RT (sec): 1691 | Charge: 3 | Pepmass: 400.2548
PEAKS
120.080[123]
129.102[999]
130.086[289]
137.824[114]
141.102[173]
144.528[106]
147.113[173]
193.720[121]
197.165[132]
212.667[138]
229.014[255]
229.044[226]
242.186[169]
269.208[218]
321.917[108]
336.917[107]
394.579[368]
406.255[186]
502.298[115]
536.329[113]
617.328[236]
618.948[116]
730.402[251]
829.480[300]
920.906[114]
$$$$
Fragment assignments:
147.113	y1+ +K
502.298	y4+ +NQI
617.328	y5+ +D
730.402	y6+ +L
829.480	y7+ +V
242.186	b2+ +KI
406.255	b7++
129.102	y1-H2O+
130.086	y1-NH3+
394.579	precursor-NH3+++
Best hit: KIKVLDNQIK
Certainty: 99%
Modifications: none | Precursor error: -1.6 ppm | Share of listed intensity explained: 59% | Backbone bonds with an ion: 7 of 9 | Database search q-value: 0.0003 | From protein: Citron Rho-interacting kinase (CIT, O14578) | Organism: Homo sapiens

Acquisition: Organism of origin: Homo sapiens. The sample: material: frontal cortex; clinical group: Alzheimer's disease. Protein cleavage by Lys-N. Note that the data were acquired on Orbitrap Eclipse with HCD fragmentation.